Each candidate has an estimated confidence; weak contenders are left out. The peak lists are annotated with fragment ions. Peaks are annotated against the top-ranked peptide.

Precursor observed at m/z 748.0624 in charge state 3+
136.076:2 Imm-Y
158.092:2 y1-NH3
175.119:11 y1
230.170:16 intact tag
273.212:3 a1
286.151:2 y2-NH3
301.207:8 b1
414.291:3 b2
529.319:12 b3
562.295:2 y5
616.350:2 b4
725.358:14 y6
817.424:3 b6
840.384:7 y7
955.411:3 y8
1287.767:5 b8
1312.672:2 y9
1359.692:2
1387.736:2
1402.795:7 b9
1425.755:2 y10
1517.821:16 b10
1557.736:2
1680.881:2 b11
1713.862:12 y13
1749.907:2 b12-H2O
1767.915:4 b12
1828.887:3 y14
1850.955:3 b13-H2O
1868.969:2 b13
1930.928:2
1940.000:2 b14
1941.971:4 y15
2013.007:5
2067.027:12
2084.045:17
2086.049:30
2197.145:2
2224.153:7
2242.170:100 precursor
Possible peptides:
#1 [TMT6plex]-AIDSSNLK[TMT6plex]DDYSTAQR - secure
Modified residues: a TMT 6/10/11-plex tag on the N-terminus and a TMT 6/10/11-plex tag on K8 | Calculated mass: 2241.1643 Da | Explained intensity: 76% | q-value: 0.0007 | Measured neutral mass: 2241.165 Da

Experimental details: The sample was taken from Homo sapiens. The proteins underwent trypsin digestion. Note that the instrument was Q Exactive HF-X. Multiply charged fragments may be listed at their singly charged m/z, since the data were charge-deconvoluted.